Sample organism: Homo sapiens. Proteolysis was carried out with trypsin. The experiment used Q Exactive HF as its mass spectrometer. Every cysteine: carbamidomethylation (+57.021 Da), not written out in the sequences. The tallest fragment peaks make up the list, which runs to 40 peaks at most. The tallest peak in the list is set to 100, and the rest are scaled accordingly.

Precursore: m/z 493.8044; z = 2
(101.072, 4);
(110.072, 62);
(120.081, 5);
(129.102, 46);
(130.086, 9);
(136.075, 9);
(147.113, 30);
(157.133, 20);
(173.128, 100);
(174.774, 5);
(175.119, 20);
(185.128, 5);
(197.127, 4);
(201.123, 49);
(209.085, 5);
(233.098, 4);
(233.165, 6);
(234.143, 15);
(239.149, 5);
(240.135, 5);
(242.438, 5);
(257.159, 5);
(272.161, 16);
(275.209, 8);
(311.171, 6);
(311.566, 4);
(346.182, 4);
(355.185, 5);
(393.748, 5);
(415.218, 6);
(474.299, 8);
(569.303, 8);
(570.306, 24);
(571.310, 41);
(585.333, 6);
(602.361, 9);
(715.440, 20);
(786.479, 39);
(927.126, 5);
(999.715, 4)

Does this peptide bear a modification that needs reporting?
Modifications to report: none.

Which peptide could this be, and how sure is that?
SLALQAQKK [firm]

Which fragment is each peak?
101.072: imm Q, 129.102: y1-H2O, 130.086: y1-NH3, 147.113: y1, 157.133: internal LA-CO, 173.128: a2, 185.128: internal LA, 201.123: b2, 257.159: internal QK, 272.161: b3, 275.209: y2, 393.748: y7++, 474.299: y4, 585.333: y5-NH3, 602.361: y5, 715.440: y6, 786.479: y7

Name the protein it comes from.
Tumor necrosis factor alpha-induced protein 8-like protein 1 (TNFAIP8L1, Q8WVP5), residues 8 to 16; number of other genes with the same peptide: 1.